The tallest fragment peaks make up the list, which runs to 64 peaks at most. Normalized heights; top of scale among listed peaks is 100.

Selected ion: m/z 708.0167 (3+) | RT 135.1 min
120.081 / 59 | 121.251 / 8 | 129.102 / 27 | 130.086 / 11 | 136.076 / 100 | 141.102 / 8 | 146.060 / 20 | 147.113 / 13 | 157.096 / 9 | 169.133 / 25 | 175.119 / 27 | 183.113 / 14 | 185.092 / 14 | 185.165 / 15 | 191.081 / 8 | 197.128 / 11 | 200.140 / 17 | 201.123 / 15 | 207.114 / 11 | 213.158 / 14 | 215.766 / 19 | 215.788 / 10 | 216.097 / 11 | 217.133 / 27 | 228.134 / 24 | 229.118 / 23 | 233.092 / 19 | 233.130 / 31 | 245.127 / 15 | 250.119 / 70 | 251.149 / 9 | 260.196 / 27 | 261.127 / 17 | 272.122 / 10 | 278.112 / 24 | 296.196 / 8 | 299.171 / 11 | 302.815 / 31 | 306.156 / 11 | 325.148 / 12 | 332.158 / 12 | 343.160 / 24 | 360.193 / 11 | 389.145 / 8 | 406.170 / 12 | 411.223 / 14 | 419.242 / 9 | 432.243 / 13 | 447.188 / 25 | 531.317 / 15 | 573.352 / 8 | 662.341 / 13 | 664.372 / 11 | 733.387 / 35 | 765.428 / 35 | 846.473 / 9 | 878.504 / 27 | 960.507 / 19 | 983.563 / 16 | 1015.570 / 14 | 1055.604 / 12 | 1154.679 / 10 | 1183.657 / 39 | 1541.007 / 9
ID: NYQSPFSDPAHITQFTLR - fairly confident
PTMs: none | Monoisotopic mass: 2121.0280 Da | Error: +0.1 ppm | Explained intensity: 38% | Cleavages seen: 8 of 17 | From protein: Membrane protein (PMI3104, B4F0R8) | Protein positions: 454-471 | Neutral mass: 2121.028 Da | Order not fixed by the main ion series: N1-Y2, S4-D8, P9-A10, Q14-L17
Fragment annotation:
* 175.119 = y1
* 664.372 = y5
* 765.428 = y6
* 878.504 = y7
* 1015.570 = y8
* 1183.657 = y10
* 278.112 = b2
* 406.170 = b3
* 389.145 = b3-NH3
* 250.119 = a2
* 306.156 = internal PAH
* 332.158 = internal SPF
* 447.188 = internal PFSD
* 120.081 = imm F
* 136.076 = imm Y
Looks chimeric with: LDNLNIAMVGDLK/2 at m/z 708.38, with y1 147.113, b2 229.118, y2 260.196, b3 343.160, y4 432.243, y7 733.387, y8 846.473

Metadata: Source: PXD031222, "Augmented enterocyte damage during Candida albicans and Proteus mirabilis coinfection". Species in the dataset: Candida albicans and Proteus mirabilis HI4320. The sample: strain: HI4320; medium: KBM cell culture medium; treatment: none (unconditioned medium); time: 5 h. Cleavage enzyme: trypsin. Analysis was carried out on Q Exactive HF.